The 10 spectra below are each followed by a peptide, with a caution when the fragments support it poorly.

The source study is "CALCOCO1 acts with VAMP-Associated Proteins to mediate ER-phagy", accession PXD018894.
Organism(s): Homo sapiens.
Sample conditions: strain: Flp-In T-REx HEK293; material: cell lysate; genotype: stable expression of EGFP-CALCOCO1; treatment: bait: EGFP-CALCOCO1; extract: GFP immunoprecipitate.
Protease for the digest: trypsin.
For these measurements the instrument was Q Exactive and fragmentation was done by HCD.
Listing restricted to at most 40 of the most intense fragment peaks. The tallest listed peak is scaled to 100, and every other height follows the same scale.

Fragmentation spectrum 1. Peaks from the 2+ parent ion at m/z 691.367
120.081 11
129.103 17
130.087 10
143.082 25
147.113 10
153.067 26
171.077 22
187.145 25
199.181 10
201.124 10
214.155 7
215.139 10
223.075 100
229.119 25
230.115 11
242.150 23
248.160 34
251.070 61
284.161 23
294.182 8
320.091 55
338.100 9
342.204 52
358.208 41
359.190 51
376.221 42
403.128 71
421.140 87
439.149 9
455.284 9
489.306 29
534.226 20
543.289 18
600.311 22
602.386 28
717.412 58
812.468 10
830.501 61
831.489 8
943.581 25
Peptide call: C[Trioxidation]VSTLLDLIQTK
Est. probability: 85%
Also possible: none found
Bonds covered: 10 of 11 | Neutral mass: 1380.719 Da | Order not fixed by the main ion series: C1-V2
Explained peaks:
120.081 11 ?
129.103 17 y1-H2O+
130.087 10 y1-NH3+
143.082 25 ?
147.113 10 y1+
153.067 26 ?
171.077 22 ?
187.145 25 internal TL-CO
199.181 10 ?
201.124 10 internal LD-CO
214.155 7 internal IQ-CO
215.139 10 internal TL
223.075 100 a2+
229.119 25 internal LD
230.115 11 internal QT
242.150 23 internal IQ
248.160 34 y2+
251.070 61 b2+
284.161 23 ?
294.182 8 ?
320.091 55 b3-H2O+
338.100 9 b3+
342.204 52 internal LLD
358.208 41 y3-H2O+
359.190 51 y3-NH3+
376.221 42 y3+
403.128 71 ?
421.140 87 b4-H2O+
439.149 9 b4+
455.284 9 internal LLDL
489.306 29 y4+
534.226 20 b5-H2O+
543.289 18 ?
600.311 22 ?
602.386 28 y5+
717.412 58 y6+
812.468 10 ?
830.501 61 y7+
831.489 8 ?
943.581 25 y8+

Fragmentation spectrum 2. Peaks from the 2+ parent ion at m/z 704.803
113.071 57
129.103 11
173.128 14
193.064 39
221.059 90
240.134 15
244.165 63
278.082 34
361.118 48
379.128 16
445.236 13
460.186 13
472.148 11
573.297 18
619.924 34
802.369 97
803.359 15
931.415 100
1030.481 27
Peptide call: GM[Dioxidation]GTVEGGDQSNPK
Est. probability: 85%
Also possible: none found
Bonds covered: 8 of 13 | Neutral mass: 1407.591 Da | Order not fixed by the main ion series: G1-M2, G7-D9, S11-N12, P13-K14
Explained peaks:
113.071 57 ?
129.103 11 y1-H2O+
173.128 14 ?
193.064 39 a2+
221.059 90 b2+
240.134 15 ?
244.165 63 y2+
278.082 34 b3+
361.118 48 b4-H2O+
379.128 16 b4+
445.236 13 y4+
460.186 13 b5-H2O+
472.148 11 ?
573.297 18 y5+
619.924 34 ?
802.369 97 y8+
803.359 15 ?
931.415 100 y9+
1030.481 27 y10+

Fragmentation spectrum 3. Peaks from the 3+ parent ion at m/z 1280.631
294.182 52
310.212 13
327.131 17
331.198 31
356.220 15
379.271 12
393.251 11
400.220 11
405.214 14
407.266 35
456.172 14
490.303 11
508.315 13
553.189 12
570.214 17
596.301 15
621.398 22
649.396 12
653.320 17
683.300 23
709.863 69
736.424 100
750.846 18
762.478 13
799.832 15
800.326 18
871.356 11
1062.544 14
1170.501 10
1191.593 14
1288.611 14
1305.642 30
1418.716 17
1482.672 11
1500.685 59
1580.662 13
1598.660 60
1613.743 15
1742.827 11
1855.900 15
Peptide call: LLEPPVLTLDPNDENLILEIPDEKEEATSNS[Phospho]PSK
Est. probability: 85%
Also possible: none found
Bonds covered: 7 of 33 | Neutral mass: 3838.871 Da | Order not fixed by the main ion series: L1-E3, P4-V6, T8-I20, P21-E26, T28-S31, P32-K34
Explained peaks:
294.182 52 internal PPV
310.212 13 internal PVL
327.131 17 internal DPN
331.198 31 y3+
356.220 15 b3+
379.271 12 ?
393.251 11 ?
400.220 11 y4-H3PO4+
405.214 14 ?
407.266 35 internal PPVL
456.172 14 internal PNDE
490.303 11 ?
508.315 13 internal PPVLT
553.189 12 ?
570.214 17 internal PNDEN
596.301 15 ?
621.398 22 a6+
649.396 12 b6+
653.320 17 ?
683.300 23 internal PNDENL
709.863 69 ?
736.424 100 ?
750.846 18 y14-H3PO4++
762.478 13 b7+
799.832 15 y14++
800.326 18 y7+
871.356 11 y8+
1062.544 14 ?
1170.501 10 ?
1191.593 14 ?
1288.611 14 y12-H3PO4+
1305.642 30 ?
1418.716 17 ?
1482.672 11 ?
1500.685 59 y14-H3PO4+
1580.662 13 y14-H2O+
1598.660 60 y14+
1613.743 15 ?
1742.827 11 y31++
1855.900 15 y17-H3PO4+

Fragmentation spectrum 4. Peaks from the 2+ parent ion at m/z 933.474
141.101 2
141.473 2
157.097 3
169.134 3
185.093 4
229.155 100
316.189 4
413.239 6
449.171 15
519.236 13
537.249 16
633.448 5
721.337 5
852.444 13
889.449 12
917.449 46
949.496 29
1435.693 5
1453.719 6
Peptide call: GGPTSHPSPVPPPASSPSPL
Est. probability: 90%
Also possible: none found
Bonds covered: 7 of 19 | Neutral mass: 1864.933 Da | Order not fixed by the main ion series: G1-H6, P7-S8, P9-V10, P12-S16, P19-L20
Explained peaks:
141.101 2 ?
141.473 2 ?
157.097 3 internal PS-CO
169.134 3 ?
185.093 4 internal PS
229.155 100 y2+
316.189 4 y3+
413.239 6 y4+
449.171 15 ?
519.236 13 b6-H2O+
537.249 16 b6+
633.448 5 ?
721.337 5 b8+
852.444 13 y9+
889.449 12 a10+
917.449 46 b10+
949.496 29 y10+
1435.693 5 b16-H2O+
1453.719 6 b16+

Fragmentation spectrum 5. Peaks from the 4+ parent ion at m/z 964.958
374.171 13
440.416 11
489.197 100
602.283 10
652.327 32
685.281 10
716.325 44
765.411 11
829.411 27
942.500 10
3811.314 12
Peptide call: [Delta:H(2)C(2)]-AFEDLETDDFTTATGHINLPENSQELLLGTYM[Oxidation]TK
Est. probability: 40%
Also possible: none found
Neutral mass: 3855.803 Da
Explained peaks:
374.171 13 b3+
440.416 11 ?
489.197 100 b4+
602.283 10 b5+
652.327 32 y6-CH4SO+
685.281 10 internal PENSQE
716.325 44 y6+
765.411 11 y7-CH4SO+
829.411 27 y7+
942.500 10 y8+
3811.314 12 ?

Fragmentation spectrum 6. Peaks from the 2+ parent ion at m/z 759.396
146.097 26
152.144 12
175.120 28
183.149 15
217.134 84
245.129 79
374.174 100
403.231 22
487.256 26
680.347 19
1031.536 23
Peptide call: [Delta:H(2)C(2)]-FAELETILGDIDR
Est. probability: 40%
Also possible: none found
Neutral mass: 1516.777 Da
Explained peaks:
146.097 26 a1+
152.144 12 ?
175.120 28 y1+
183.149 15 ?
217.134 84 a2+
245.129 79 b2+
374.174 100 b3+
403.231 22 y3+
487.256 26 b4+
680.347 19 ?
1031.536 23 y9+

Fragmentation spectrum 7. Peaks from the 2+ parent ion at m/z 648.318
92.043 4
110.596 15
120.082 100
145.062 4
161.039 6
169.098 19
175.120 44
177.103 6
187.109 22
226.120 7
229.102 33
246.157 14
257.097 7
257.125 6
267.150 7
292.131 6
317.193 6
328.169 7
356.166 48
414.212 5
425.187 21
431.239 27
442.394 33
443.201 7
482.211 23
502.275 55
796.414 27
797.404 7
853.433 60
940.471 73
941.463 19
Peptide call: C[Pyro-carbamidomethyl]IVSGFFANAAR
Est. probability: 75%
Also possible: none found
Neutral mass: 1294.621 Da
Explained peaks:
92.043 4 ?
110.596 15 ?
120.082 100 Imm-F
145.062 4 internal SG
161.039 6 ?
169.098 19 internal VS-H2O
175.120 44 y1+
177.103 6 ?
187.109 22 internal VS
226.120 7 ?
229.102 33 a2+
246.157 14 y2+
257.097 7 b2+
257.125 6 internal ANA
267.150 7 ?
292.131 6 internal SGF
317.193 6 y3+
328.169 7 a3+
356.166 48 b3+
414.212 5 y4-NH3+
425.187 21 b4-H2O+
431.239 27 y4+
442.394 33 ?
443.201 7 b4+
482.211 23 b5-H2O+
502.275 55 y5+
796.414 27 y7+
797.404 7 ?
853.433 60 y8+
940.471 73 y9+
941.463 19 ?

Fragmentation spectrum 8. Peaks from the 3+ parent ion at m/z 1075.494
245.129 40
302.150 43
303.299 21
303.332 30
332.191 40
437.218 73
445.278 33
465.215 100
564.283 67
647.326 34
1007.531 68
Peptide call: [Delta:H(2)C(2)]-FAGYVTSIAATELEDDDDDYSSSTSLLGQK
Est. probability: 40%
Also possible: none found
Neutral mass: 3223.460 Da
Explained peaks:
245.129 40 b2+
302.150 43 b3+
303.299 21 ?
303.332 30 ?
332.191 40 y3+
437.218 73 a4+
445.278 33 y4+
465.215 100 b4+
564.283 67 b5+
647.326 34 b6-H2O+
1007.531 68 b10+

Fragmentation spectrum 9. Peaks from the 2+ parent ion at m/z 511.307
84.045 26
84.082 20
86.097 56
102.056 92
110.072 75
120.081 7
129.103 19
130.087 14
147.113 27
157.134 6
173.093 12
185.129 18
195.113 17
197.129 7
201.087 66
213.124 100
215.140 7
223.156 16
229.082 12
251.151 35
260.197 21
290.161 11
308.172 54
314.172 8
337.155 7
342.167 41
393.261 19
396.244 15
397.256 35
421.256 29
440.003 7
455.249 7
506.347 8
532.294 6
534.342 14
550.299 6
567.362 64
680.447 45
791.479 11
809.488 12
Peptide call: [Formyl]-LAELGLHLK
Est. probability: 90%
Also possible: none found
Bonds covered: 6 of 8 | Neutral mass: 1020.599 Da | Order not fixed by the main ion series: L1-A2, G5-L6
Explained peaks:
84.045 26 Imm-E-H2O
84.082 20 Imm-K-NH3
86.097 56 Imm-L/I
102.056 92 Imm-E
110.072 75 Imm-H
120.081 7 ?
129.103 19 y1-H2O+
130.087 14 y1-NH3+
147.113 27 y1+
157.134 6 ?
173.093 12 internal AE-CO
185.129 18 a2+
195.113 17 b2-H2O+
197.129 7 ?
201.087 66 internal AE
213.124 100 b2+
215.140 7 ?
223.156 16 internal LH-CO
229.082 12 ?
251.151 35 internal LH
260.197 21 y2+
290.161 11 ?
308.172 54 internal GLH
314.172 8 a3+
337.155 7 ?
342.167 41 b3+
393.261 19 ?
396.244 15 y7-H2O++
397.256 35 y3+
421.256 29 internal LGLH
440.003 7 ?
455.249 7 b4+
506.347 8 ?
532.294 6 ?
534.342 14 ?
550.299 6 ?
567.362 64 y5+
680.447 45 y6+
791.479 11 y7-H2O+
809.488 12 y7+

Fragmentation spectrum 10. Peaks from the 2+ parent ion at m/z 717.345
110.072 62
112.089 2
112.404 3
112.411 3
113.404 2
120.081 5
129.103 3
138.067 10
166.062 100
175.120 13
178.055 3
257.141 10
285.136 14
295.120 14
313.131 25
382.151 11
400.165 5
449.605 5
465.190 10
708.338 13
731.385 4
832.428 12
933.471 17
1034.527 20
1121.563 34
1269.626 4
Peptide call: [Formyl]-HFSTTTNNIQSR
Est. probability: 90%
Also possible: none found
Bonds covered: 7 of 11 | Neutral mass: 1432.675 Da | Order not fixed by the main ion series: N7-S11
Explained peaks:
110.072 62 Imm-H
112.089 2 Imm-R-NH3
112.404 3 ?
112.411 3 ?
113.404 2 ?
120.081 5 Imm-F
129.103 3 ?
138.067 10 a1+
166.062 100 b1+
175.120 13 y1+
178.055 3 ?
257.141 10 ?
285.136 14 a2+
295.120 14 b2-H2O+
313.131 25 b2+
382.151 11 b3-H2O+
400.165 5 b3+
449.605 5 ?
465.190 10 ?
708.338 13 prec-H2O++
731.385 4 y6+
832.428 12 y7+
933.471 17 y8+
1034.527 20 y9+
1121.563 34 y10+
1269.626 4 ?